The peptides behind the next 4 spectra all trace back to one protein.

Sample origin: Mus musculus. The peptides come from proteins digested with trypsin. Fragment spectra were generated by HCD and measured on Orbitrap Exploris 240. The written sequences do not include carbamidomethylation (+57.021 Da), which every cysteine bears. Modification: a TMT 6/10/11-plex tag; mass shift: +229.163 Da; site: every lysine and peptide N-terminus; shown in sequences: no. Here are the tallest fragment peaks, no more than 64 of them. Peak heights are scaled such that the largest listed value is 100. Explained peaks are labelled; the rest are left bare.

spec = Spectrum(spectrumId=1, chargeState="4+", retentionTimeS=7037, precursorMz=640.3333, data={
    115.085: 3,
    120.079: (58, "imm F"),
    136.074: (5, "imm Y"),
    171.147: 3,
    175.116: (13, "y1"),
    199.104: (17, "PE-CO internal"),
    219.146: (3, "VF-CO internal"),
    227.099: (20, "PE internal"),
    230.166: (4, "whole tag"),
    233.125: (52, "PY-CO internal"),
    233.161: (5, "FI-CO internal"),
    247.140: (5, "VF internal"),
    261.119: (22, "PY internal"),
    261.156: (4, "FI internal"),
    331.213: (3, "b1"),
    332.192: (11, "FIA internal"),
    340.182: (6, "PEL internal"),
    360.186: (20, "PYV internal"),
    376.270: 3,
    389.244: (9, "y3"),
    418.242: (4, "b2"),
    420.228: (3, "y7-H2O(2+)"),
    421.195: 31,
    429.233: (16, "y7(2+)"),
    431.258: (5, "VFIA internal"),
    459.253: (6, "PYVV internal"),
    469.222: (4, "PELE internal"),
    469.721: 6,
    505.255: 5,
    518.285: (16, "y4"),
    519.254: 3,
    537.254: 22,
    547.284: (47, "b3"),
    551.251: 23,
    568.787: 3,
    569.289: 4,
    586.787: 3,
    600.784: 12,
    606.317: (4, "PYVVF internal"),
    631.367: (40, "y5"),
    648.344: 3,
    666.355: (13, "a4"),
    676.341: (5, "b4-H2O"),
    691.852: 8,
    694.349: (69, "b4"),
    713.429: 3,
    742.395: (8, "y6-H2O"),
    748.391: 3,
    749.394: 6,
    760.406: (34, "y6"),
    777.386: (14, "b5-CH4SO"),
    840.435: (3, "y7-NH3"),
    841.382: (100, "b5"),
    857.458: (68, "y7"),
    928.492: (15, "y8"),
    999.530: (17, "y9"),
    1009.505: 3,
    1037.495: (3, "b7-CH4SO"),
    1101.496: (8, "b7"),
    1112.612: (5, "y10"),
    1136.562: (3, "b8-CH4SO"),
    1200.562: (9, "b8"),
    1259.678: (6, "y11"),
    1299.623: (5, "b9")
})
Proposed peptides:
#1 TSEFM[Oxidation]PYVVFIAAPELETLR 99%

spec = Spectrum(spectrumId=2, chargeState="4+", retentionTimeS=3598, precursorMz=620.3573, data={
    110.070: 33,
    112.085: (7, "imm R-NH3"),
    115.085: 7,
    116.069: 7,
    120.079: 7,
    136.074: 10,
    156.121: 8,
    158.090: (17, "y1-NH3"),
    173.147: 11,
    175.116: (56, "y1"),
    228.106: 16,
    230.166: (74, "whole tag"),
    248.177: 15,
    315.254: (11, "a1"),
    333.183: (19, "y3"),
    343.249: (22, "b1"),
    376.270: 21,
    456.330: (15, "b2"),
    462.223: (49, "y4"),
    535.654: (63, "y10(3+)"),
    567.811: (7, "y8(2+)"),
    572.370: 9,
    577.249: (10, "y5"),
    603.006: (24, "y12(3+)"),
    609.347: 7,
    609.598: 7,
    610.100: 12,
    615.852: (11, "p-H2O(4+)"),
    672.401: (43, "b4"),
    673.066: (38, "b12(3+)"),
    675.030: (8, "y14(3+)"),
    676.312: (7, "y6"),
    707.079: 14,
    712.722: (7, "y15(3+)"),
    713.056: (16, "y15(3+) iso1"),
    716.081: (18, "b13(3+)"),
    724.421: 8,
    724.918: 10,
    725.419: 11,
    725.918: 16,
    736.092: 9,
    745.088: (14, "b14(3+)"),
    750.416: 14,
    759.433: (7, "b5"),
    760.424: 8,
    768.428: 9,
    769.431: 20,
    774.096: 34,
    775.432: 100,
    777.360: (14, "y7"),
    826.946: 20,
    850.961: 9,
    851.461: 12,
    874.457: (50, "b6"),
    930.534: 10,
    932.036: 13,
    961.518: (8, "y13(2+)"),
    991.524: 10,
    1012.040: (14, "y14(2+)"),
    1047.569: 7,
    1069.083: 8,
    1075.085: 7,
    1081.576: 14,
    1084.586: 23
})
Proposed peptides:
#1 LLTDSDLKKTVDESAR 99%

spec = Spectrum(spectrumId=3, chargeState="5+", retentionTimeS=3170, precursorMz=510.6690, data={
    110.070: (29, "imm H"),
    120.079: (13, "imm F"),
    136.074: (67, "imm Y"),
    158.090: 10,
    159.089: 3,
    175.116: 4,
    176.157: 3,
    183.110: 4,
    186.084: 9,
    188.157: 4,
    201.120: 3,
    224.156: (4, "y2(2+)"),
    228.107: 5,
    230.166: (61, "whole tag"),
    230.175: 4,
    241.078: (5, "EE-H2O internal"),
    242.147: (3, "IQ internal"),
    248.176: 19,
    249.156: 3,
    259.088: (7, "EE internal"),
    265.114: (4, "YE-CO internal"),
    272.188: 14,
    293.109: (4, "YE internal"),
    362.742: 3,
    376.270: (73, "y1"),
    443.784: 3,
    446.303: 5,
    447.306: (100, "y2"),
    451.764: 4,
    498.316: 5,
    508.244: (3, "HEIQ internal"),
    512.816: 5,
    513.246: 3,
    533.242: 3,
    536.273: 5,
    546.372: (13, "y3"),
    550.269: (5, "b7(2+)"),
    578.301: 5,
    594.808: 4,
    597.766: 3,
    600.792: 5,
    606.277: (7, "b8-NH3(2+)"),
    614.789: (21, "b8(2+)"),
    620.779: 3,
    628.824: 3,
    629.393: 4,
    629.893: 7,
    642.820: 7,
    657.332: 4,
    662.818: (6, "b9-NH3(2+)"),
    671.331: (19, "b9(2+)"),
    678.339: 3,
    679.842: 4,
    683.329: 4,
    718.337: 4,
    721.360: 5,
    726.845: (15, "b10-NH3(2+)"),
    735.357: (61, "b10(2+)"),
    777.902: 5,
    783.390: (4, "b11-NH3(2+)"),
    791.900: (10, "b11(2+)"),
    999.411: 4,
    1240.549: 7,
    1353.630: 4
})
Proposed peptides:
#1 NAEFDRHEIQIYEEVAK 99%

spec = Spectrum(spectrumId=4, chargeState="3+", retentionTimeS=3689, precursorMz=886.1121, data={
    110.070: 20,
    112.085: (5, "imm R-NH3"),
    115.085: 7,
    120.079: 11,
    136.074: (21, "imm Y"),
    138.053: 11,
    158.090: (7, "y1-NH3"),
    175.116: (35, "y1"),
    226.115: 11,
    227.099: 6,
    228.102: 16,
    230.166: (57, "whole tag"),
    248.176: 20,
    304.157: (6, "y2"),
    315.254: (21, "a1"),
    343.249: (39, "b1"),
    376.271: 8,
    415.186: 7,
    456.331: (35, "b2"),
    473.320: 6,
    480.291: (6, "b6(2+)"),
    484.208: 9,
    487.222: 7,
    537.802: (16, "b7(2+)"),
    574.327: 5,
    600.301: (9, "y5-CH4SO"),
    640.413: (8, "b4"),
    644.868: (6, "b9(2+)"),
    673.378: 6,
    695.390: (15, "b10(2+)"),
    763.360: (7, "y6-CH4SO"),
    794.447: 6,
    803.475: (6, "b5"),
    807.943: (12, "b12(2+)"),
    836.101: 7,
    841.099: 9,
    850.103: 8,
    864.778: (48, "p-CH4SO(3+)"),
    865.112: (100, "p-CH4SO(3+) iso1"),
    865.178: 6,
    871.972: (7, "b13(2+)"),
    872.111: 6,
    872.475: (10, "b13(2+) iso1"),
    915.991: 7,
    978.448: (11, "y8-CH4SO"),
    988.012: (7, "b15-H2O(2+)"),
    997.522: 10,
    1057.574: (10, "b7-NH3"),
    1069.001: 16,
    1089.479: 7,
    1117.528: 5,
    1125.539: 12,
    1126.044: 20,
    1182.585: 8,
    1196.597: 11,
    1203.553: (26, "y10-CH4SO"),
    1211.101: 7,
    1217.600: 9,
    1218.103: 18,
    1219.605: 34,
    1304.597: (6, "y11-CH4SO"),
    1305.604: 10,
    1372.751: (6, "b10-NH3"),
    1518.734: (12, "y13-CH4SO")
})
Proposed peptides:
#1 ILPSYRDTITPQQSYVNM[Oxidation]ER 99%

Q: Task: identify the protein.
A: Protein PALS2 (Pals2, Q9JLB0).

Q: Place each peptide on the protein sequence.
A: ILPSYRDTITPQQSYVNMER (204-223), NAEFDRHEIQIYEEVAK (329-345), TSEFMPYVVFIAAPELETLR (459-478), LLTDSDLKKTVDESAR (493-508).

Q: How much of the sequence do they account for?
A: 73 of 553 residues covered (13%).